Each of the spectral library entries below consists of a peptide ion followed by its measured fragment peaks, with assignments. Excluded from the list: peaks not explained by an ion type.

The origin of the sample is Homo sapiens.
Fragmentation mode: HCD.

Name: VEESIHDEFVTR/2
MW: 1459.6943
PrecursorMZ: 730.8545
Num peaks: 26
110.072 21 H immonium
120.081 29 F immonium
175.119 9 y1
201.124 32 a2
229.119 61 b2
358.162 17 b3
427.183 21 b4-H2O
445.195 18 b4
452.218 35 y7^2+
508.761 8 y8^2+
522.307 7 y4
552.283 18 y9^2+
607.793 9 y10-H2O^2+
616.799 43 y10^2+
651.346 35 y5
672.322 8 y11-H2O^2+
695.335 7 b6
722.349 18 parent-NH3^2+
766.372 39 y6
810.373 6 b7
903.433 100 y7
1016.515 21 y8
1103.557 17 y9
1104.558 18 y9 isotope
1232.591 15 y10
1233.593 17 y10 isotope
Assignment confidence: 99%

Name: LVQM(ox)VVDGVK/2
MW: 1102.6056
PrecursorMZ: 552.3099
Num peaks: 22
129.102 7 y1-H2O
130.086 7 y1-NH3
147.113 18 y1
185.165 100 a2
213.159 28 b2
228.134 9 VQ internal
276.101 7 QM(ox) internal
303.202 34 y3
341.218 10 b3
418.229 33 y4
437.228 59 y8-H2O^2+
446.233 22 y8^2+
495.767 10 y9^2+
517.297 36 y5
616.365 48 y6
699.403 26 y7-CH4SO
763.400 49 y7
827.461 40 y8-CH4SO
873.453 10 y8-H2O
874.434 37 y8-NH3
891.459 66 y8
990.528 10 y9
Assignment confidence: 99%

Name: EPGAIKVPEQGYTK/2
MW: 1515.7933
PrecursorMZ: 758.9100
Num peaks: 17
129.104 42 y1-H2O
147.115 12 y1
199.110 40 a2
209.094 13 b2-H2O
226.121 13 PGA internal
227.105 52 b2
248.164 13 y2
326.176 19 VPE internal
337.154 20 b4-H2O
355.169 13 b4
468.251 15 b5
694.391 23 y13^2+
749.905 100 parent-H2O^2+
822.407 58 y7
921.475 18 y8
1049.566 19 b10
1162.642 15 y10
Assignment confidence: 99%

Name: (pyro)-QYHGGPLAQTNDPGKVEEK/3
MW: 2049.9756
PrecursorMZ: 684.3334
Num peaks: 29
110.071 20 H immonium
129.102 27 y1-H2O
130.086 12 y1-NH3
147.113 15 y1
200.103 6 AQ internal
258.145 29 y2-H2O
276.155 24 y2
283.176 23 PGK internal
382.245 12 PGKV internal
384.169 18 a3
387.186 11 y3-H2O
393.722 76 y7^2+
404.191 10 b8^2+
412.161 32 b3
469.185 23 b4
504.266 19 y4
511.288 34 PLAQT internal
526.204 61 b5
623.252 18 b6
640.329 19 PGKVEE internal
689.386 20 y6
708.347 38 a7
736.340 88 b7
786.434 100 y7
807.378 50 b8
901.463 10 y8
935.437 31 b9
1116.548 16 y10
1265.554 20 b12
Assignment confidence: 99%

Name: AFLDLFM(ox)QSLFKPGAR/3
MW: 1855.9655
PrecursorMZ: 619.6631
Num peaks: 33
120.080 50 F immonium
175.119 17 y1
191.117 100 a2
201.123 30 SL internal
219.112 52 b2
229.118 23 LD internal
233.164 19 FL-CO internal
261.159 8 FL internal
276.101 8 M(ox)Q internal
295.110 9 FM(ox) internal
342.201 11 LDL internal
376.186 16 FLD internal
383.203 7 y4-NH3
400.229 75 y4
423.168 7 FM(ox)Q internal
447.222 6 b4
493.774 7 y9-NH3^2+
528.324 26 y5
543.805 13 y10-CH4SO^2+
575.804 17 y10^2+
617.340 18 y11-CH4SO^2+
649.338 14 y11^2+
673.881 10 y12-CH4SO^2+
675.391 30 y6
705.880 7 y12^2+
731.396 10 y13-CH4SO^2+
763.393 9 y13^2+
788.477 23 y7
875.508 42 y8
986.541 10 y9-NH3
1003.566 31 y9
1086.601 20 y10-CH4SO
1233.665 7 y11-CH4SO
Assignment confidence: 99%

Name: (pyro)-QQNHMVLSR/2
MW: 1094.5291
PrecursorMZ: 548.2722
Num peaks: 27
110.072 27 H immonium
158.092 10 y1-NH3
175.119 29 y1
224.114 4 NH-CO internal
240.097 10 b2
245.123 10 y2-NH3
252.109 5 NH internal
262.151 25 y2
357.227 4 y3-H2O
358.208 10 y3-NH3
371.705 29 y6^2+
375.234 55 y3
420.214 3 y7-NH3^2+
428.725 12 y7^2+
463.204 59 a4
474.304 77 y4
491.200 51 b4
539.760 29 parent-NH3^2+
587.332 3 y5-H2O
594.245 11 a5
605.218 4 b5-NH3
605.343 100 y5
622.241 31 b5
704.280 9 b6-NH3
721.309 24 b6
742.403 24 y6
856.453 5 y7
Assignment confidence: 99%